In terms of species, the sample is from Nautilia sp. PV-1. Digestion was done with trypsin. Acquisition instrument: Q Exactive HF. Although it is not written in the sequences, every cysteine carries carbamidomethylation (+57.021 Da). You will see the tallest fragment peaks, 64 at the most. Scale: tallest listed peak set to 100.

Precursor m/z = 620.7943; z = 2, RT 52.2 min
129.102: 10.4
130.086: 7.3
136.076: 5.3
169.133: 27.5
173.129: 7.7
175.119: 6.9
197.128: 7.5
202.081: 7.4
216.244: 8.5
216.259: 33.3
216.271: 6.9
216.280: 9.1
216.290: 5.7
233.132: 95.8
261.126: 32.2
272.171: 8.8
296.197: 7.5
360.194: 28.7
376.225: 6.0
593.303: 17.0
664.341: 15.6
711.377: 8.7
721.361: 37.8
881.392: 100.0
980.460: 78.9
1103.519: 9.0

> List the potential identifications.
M(ox)IVCGASAYPR
Match confidence: near certain
Competing matches: none

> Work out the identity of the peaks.
imm. Y 136.076 | y1+ 175.119 | b2-CH4SO+ 197.128 | a2+ 233.132 | b2+ 261.126 | y2+ 272.171 | b3-CH4SO+ 296.197 | b3+ 360.194 | y5+ 593.303 | y6+ 664.341 | y7+ 721.361 | y8+ 881.392 | y9+ 980.460

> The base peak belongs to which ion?
m/z 881.392 is labelled y8+, which refers to the last 8 residues (CGASAYPR), charge 1+.

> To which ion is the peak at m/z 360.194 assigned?
m/z 360.194 is identified as b3+, representing the first 3 residues (MIV), charge 1+.